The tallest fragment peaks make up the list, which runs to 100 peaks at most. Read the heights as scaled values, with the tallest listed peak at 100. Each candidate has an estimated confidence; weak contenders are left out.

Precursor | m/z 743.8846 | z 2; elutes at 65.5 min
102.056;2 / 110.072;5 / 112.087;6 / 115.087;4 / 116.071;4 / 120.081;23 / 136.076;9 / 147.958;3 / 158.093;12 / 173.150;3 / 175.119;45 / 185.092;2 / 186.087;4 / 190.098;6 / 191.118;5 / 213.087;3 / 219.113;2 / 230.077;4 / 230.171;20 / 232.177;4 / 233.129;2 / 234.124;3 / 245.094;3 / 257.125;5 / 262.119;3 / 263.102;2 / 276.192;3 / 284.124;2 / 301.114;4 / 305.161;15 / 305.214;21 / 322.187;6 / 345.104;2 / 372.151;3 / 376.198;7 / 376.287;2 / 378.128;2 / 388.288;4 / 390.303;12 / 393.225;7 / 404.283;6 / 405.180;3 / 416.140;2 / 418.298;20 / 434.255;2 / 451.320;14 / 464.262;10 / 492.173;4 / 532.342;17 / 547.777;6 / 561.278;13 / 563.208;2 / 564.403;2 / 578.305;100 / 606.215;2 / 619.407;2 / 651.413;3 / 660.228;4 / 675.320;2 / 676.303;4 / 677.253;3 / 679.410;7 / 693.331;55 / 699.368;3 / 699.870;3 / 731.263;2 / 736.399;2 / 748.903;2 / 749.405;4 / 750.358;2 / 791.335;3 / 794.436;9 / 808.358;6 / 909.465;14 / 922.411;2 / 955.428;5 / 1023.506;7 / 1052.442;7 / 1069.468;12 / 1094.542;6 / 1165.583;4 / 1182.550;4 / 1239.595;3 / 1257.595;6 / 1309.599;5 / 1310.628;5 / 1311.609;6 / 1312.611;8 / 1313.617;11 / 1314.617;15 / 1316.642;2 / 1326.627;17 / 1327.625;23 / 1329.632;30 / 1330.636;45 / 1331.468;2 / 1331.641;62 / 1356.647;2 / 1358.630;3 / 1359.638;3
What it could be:
1. (+304.21)-LNFDDNAAFR | very strong, 99%
Modifications: a TMTpro tag on the N-terminus
Explained intensity: 56%
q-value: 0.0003
Order taken from the database: none
Peak assignments: 112.087 [imm. R-NH3]; 120.081 [imm. F]; 158.093 [y1-NH3]; 175.119 [y1]; 186.087 [NA internal]; 191.118 [AF-CO internal]; 219.113 [AF internal]; 230.077 [DN internal]; 234.124 [NF-CO internal]; 257.125 [NAA internal]; 262.119 [NF internal]; 263.102 [FD internal]; 301.114 [DNA internal]; 305.161 [y2-NH3]; 305.214 [whole tag]; 322.187 [y2]; 345.104 [DDN internal]; 372.151 [DNAA internal]; 376.198 [y3-NH3]; 378.128 [FDD internal]; 390.303 [a1]; 393.225 [y3]; 416.140 [DDNA internal]; 418.298 [b1]; 464.262 [y4]; 492.173 [NFDD internal]; 532.342 [b2]; 561.278 [y5-NH3]; 578.305 [y5]; 651.413 [a3]; 675.320 [y6-H2O]; 676.303 [y6-NH3]; 679.410 [b3]; 693.331 [y6]; 791.335 [y7-NH3]; 794.436 [b4]; 808.358 [y7]; 909.465 [b5]; 955.428 [y8]; 1023.506 [b6]; 1052.442 [y9-NH3]; 1069.468 [y9]; 1094.542 [b7]; 1165.583 [b8]

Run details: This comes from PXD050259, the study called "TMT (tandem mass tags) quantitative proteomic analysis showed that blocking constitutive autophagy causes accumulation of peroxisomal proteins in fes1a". In terms of species, the sample is from Arabidopsis thaliana. Sample conditions: material: seedlings; medium: MS solid medium. The sample was digested using trypsin. Instrument: Q Exactive HF, HCD.